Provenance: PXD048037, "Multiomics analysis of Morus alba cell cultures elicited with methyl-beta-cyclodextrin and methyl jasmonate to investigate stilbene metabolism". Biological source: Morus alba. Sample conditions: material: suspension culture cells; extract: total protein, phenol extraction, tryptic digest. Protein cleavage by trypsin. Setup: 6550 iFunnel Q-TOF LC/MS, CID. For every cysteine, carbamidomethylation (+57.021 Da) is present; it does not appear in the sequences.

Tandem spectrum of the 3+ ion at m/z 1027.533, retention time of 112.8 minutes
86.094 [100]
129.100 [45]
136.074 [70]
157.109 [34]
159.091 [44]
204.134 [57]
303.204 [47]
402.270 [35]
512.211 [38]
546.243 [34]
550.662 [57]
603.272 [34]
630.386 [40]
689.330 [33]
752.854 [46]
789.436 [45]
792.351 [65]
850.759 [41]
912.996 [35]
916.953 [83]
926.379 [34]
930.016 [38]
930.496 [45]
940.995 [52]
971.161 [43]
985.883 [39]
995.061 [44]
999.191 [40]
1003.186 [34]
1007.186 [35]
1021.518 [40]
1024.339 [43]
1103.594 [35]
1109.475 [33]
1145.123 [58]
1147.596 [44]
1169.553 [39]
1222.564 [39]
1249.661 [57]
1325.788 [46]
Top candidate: no reliable match
Observed mass: 3079.577 Da